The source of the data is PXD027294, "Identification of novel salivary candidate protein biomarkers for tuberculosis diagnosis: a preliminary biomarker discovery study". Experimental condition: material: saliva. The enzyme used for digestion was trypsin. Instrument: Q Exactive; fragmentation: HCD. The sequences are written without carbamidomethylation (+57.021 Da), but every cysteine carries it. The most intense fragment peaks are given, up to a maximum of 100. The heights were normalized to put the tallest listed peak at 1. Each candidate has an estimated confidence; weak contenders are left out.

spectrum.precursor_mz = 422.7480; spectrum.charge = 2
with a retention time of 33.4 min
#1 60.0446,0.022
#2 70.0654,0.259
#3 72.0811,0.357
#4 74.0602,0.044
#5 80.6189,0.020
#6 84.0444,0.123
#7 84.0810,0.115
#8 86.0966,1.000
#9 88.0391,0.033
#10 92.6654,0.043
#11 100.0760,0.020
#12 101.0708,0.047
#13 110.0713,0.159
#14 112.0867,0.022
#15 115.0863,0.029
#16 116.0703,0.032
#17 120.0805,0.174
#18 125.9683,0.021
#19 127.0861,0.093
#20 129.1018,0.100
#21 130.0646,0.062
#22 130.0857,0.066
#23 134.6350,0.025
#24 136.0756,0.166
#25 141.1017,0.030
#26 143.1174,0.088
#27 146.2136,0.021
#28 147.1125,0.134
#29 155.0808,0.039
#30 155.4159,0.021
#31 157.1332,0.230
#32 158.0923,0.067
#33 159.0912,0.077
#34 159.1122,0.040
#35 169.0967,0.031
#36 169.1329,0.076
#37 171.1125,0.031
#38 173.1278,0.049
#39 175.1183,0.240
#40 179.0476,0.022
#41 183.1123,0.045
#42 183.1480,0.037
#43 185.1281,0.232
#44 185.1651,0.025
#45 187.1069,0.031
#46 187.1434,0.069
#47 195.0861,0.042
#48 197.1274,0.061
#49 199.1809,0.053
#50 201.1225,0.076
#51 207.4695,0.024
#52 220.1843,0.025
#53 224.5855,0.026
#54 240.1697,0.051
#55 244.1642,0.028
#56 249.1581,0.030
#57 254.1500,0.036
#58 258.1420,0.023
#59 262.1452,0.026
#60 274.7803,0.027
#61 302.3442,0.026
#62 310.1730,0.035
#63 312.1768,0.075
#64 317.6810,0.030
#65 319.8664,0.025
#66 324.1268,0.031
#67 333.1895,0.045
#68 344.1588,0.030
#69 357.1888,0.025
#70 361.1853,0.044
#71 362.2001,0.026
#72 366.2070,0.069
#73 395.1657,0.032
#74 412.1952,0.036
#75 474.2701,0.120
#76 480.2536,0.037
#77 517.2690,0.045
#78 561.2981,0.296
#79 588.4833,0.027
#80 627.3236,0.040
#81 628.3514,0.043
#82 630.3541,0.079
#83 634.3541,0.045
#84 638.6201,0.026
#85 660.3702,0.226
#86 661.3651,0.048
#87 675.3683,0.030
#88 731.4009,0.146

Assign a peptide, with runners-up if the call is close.
LAVSLGER
How sure: very strong, 99%

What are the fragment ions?
Imm-S (60.0446), Imm-V (72.0811), Imm-E-H2O (84.0444), Imm-L/I (86.0966), Imm-R-NH3 (112.0867), int AV-CO (143.1174), a2 (157.1332), y1-NH3 (158.0923), int VS-CO (159.1122), int VS-H2O (169.0967), int AV (171.1125), int SL-CO (173.1278), y1 (175.1183), int SL-H2O (183.1123), b2 (185.1281), int VS (187.1069), int SL (201.1225), y3-NH3 (344.1588), y3 (361.1853), y7++ (366.2070), y4 (474.2701), y5 (561.2981), y6 (660.3702), y7 (731.4009)

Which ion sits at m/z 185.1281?
m/z 185.1281 is assigned as b2, that is, the first 2 residues (LA), charge 1+.

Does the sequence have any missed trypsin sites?
None were missed.

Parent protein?
Immunoglobulin kappa variable 4-1 (IGKV4-1, P06312), residues 31 to 38.